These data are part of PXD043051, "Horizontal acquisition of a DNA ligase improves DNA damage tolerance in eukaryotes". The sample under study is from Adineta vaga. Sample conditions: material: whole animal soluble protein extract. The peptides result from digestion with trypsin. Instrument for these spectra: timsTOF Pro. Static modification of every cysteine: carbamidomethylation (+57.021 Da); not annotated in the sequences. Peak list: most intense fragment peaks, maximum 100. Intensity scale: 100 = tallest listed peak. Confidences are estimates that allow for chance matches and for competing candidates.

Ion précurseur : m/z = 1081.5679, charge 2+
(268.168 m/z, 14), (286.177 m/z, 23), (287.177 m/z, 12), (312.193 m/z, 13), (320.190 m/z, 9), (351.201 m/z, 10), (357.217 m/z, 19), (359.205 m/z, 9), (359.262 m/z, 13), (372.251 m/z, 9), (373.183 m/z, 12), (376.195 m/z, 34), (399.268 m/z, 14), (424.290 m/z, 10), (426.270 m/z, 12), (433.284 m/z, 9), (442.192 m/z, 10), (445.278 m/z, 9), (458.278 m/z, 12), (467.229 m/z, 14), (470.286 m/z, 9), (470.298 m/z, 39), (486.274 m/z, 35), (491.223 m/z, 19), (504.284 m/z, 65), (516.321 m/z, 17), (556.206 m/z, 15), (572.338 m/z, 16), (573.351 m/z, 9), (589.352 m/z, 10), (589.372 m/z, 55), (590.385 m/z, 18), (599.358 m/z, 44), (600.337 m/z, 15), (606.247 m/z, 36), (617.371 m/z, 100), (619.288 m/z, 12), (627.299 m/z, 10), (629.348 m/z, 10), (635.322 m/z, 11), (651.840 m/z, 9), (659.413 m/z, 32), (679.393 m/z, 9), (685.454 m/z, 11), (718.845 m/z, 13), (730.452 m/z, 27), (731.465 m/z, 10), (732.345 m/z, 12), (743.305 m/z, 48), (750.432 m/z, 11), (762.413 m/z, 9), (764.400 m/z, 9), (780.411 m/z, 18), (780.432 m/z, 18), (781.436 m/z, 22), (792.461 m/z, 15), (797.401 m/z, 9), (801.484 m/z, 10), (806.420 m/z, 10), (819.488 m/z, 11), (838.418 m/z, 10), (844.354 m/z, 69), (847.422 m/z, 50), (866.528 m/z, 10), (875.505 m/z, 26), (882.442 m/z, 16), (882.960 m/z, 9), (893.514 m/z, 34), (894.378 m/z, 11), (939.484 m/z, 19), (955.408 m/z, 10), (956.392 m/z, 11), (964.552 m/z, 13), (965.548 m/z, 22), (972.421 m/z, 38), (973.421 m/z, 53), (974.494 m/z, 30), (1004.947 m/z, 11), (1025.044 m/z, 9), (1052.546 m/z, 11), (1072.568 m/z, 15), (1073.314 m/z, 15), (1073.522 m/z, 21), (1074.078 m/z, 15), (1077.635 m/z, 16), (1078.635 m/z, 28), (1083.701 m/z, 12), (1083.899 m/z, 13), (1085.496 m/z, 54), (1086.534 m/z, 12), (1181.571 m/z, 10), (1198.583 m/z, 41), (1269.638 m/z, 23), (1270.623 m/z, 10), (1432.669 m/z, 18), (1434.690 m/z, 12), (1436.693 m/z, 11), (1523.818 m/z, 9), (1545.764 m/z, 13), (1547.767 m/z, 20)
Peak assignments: {"268.168": "b(3)-H2O", "286.177": "b(3)", "399.268": "b(4)", "445.278": "internal LAFL", "470.298": "b(5)", "589.372": "a(6)", "599.358": "b(6)-H2O", "617.371": "b(6)", "635.322": "y(11)++", "730.452": "b(7)", "764.400": "y(13)-H2O++", "838.418": "y(14)-NH3++", "875.505": "b(8)-H2O", "882.442": "y(15)++", "893.514": "b(8)", "955.408": "y(8)-NH3", "964.552": "b(9)", "972.421": "y(8)", "974.494": "y(17)++", "1025.044": "y(18)++", "1072.568": "p-H2O++", "1077.635": "b(10)", "1181.571": "y(10)-NH3", "1198.583": "y(10)", "1269.638": "y(11)", "1545.764": "y(13)"}
Suggested sequence: ITALAFLYALLQ[+0.9840]THDDSIR
Chance of being right: 0.70
Next best: ITALAFLYALLQTHDDSIR[+0.9840] (0.05); none of these (0.25)